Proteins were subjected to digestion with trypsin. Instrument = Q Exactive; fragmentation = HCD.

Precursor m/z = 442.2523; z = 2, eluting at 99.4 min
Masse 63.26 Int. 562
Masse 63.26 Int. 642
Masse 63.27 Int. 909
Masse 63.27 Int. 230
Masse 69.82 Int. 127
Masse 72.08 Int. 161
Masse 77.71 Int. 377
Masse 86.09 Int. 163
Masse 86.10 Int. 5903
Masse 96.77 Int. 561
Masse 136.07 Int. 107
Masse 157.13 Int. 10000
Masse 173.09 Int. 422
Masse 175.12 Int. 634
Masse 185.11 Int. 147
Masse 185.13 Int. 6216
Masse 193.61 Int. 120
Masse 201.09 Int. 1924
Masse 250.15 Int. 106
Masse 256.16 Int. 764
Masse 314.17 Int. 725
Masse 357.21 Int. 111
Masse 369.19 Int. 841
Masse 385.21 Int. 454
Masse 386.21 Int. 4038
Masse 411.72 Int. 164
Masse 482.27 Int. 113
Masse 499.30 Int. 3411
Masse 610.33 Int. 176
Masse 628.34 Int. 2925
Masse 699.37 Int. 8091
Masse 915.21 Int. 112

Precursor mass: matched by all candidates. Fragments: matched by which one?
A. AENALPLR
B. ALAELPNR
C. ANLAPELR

(B)
Ion matches (b and y): 2 for A, 9 for B and 1 for C.

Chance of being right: 99%
Annotation:
| m/z | ion |
|---|---|
| 86.10 | imm L/I |
| 157.13 | a2 |
| 173.09 | internal AE-28 |
| 175.12 | y1 |
| 185.13 | b2 |
| 201.09 | internal AE |
| 250.15 | y4^2+ |
| 256.16 | b3 |
| 314.17 | internal LAE |
| 357.21 | a4 |
| 369.19 | y3-17 |
| 385.21 | b4 |
| 386.21 | y3 |
| 482.27 | y4-17 |
| 499.30 | y4 |
| 610.33 | y5-18 |
| 628.34 | y5 |
| 699.37 | y6 |